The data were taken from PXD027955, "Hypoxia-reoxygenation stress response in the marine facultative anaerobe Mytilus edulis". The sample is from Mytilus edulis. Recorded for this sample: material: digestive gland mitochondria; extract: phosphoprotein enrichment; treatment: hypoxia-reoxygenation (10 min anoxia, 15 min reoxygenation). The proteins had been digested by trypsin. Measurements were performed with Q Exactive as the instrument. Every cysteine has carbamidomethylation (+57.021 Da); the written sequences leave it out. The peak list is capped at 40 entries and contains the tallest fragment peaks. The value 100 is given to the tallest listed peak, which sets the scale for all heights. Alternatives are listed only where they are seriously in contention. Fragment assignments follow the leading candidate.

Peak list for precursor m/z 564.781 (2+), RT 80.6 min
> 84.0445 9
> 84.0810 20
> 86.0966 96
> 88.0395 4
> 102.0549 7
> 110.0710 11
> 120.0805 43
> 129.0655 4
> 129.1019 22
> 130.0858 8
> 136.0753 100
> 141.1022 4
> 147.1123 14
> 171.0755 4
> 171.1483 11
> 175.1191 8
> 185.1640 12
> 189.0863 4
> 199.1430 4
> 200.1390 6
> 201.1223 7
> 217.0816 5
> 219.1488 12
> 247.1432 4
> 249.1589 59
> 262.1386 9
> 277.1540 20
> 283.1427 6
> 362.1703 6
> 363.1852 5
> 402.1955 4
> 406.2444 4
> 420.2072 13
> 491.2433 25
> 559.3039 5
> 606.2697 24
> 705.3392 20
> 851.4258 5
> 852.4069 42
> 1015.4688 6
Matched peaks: 147.1123 (y(1)); 262.1386 (y(2)); 363.1852 (y(3)); 420.2072 (y(4)); 491.2433 (y(5)); 606.2697 (y(6)); 705.3392 (y(7)); 852.4069 (y(8)); 1015.4688 (y(9)); 277.1540 (b(2)); 129.1019 (y(1)-18); 130.0858 (y(1)-17); 402.1955 (y(4)-18); 249.1589 (a(2)); 129.0655 (int. AG); 189.0863 (int. TD-28); 217.0816 (int. TD); 219.1488 (int. FV-28); 247.1432 (int. FV); 362.1703 (int. FVD); 84.0810 (K-17 immonium); 86.0966 (L/I immonium); 88.0395 (D immonium); 120.0805 (F immonium); 136.0753 (Y immonium)
Candidate sequences:
* LYFVDAGTDK: 99%
Mods: none; Calculated monoisotopic mass: 1127.5499 Da